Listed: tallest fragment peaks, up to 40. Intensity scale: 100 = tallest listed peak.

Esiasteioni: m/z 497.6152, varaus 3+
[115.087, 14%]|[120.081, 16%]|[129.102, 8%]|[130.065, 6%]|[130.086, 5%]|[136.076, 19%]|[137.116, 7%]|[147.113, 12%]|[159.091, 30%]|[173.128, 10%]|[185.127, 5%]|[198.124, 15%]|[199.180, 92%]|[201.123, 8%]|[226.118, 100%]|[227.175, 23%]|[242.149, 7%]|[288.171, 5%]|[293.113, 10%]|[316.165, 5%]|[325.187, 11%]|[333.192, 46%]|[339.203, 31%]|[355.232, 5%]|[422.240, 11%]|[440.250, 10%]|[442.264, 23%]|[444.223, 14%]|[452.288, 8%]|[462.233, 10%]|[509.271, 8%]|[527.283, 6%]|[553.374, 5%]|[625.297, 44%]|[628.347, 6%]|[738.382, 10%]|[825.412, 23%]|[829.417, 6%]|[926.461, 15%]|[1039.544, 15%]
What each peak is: 129.102 [y1-H2O]; 130.086 [y1-NH3]; 136.076 [Imm-Y]; 147.113 [y1]; 159.091 [Imm-W]; 173.128 [internal-SI-CO]; 198.124 [internal-PQ-CO]; 199.180 [a2]; 201.123 [internal-SI]; 226.118 [internal-PQ]; 227.175 [b2]; 242.149 [internal-QI]; 293.113 [internal-YE]; 316.165 [y2-NH3]; 333.192 [y2]; 339.203 [internal-IPQ]; 440.250 [internal-PQIT]; 444.223 [y3-H2O]; 452.288 [b4]; 462.233 [y3]; 527.283 [internal-PQITS]; 625.297 [y4]; 738.382 [y5]; 825.412 [y6]; 926.461 [y7]; 1039.544 [y8]
Match: LIPQITSIYEWK [0.99]
Molecular formula: C72H111N15O19
Monoisotopic mass: 1489.8181 Da
Precursor error: +3.8 ppm
Intensity explained: 82%
Bond coverage: 9 of 11
From protein: Protein CutA (CUTA, O60888)
Residues: 99-110
Observed mass: 1489.824 Da
Residues whose order the peaks leave open: P3-Q4

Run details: Sample from Homo sapiens. Sample details: material: prostate tissue, FFPE radical prostatectomy; extract: whole cell protein extract, FASP digest; method: super-SILAC spike-in, SAX fractionation, Q Exactive. Peptides were fragmented with HCD.